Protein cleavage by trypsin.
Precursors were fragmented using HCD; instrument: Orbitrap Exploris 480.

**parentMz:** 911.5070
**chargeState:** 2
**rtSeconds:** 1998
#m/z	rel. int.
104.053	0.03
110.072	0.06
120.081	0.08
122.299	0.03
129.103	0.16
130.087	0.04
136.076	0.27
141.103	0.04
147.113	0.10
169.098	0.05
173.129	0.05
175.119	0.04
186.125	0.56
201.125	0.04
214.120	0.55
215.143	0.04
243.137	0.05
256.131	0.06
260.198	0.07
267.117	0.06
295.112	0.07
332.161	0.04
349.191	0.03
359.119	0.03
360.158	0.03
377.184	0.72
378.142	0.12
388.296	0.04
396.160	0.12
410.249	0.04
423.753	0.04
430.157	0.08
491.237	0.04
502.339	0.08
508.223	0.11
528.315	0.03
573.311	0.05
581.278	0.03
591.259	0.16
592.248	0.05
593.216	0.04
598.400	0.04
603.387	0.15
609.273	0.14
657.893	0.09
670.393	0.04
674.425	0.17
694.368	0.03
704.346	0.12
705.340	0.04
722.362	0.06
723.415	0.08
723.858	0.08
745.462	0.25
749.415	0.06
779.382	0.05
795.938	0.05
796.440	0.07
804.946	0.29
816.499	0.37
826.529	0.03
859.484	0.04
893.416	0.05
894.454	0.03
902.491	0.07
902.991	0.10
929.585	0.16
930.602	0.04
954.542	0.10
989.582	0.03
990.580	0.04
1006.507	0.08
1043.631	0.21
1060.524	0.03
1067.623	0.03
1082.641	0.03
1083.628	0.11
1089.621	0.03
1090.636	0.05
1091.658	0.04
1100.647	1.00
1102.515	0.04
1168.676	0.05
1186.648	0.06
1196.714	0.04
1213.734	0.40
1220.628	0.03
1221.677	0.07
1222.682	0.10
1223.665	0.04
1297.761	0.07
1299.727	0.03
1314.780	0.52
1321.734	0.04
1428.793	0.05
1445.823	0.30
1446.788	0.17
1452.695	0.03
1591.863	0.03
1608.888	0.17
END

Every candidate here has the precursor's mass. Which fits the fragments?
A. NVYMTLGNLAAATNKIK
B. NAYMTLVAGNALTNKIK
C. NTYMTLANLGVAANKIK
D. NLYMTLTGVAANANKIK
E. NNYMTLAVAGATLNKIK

NVYMTLGNLAAATNKIK, listed as A. Matched b and y fragment ions: 26 for A, 5 for B, 4 for C, 5 for D and 4 for E.

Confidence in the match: 99%
What each peak is:
- y(1), 147.11
- y(2), 260.20
- y(3), 388.30
- y(4), 502.34
- y(5), 603.39
- y(6), 674.43
- y(7), 745.46
- y(8), 816.50
- y(9), 929.59
- y(10), 1043.63
- y(11), 1100.65
- y(12), 1213.73
- y(13), 1314.78
- y(13)++, 657.89
- y(14), 1445.82
- y(14)++, 723.42
- y(15), 1608.89
- y(15)++, 804.95
- b(2), 214.12
- b(3), 377.18
- b(4), 508.22
- b(5), 609.27
- b(6), 722.36
- b(7), 779.38
- b(8), 893.42
- b(9), 1006.51
- y(1)-H2O, 129.10
- y(1)-NH3, 130.09
- y(11)-H2O, 1082.64
- y(11)-NH3, 1083.63
- y(12)-NH3, 1196.71
- y(13)-NH3, 1297.76
- y(14)-NH3, 1428.79
- y(15)-NH3, 1591.86
- y(15)-H2O++, 795.94
- y(15)-NH3++, 796.44
- b(3)-NH3, 360.16
- b(5)-H2O, 591.26
- b(5)-NH3, 592.25
- b(6)-H2O, 704.35
- b(10)-NH3, 1060.52
- a(2), 186.13
- a(3), 349.19
- a(5), 581.28
- a(6), 694.37
- precursor-H2O++, 902.49
- precursor-NH3++, 902.99
- internal YM-CO, 267.12
- internal YM, 295.11
- internal YMT, 396.16
- immonium M, 104.05
- immonium Y, 136.08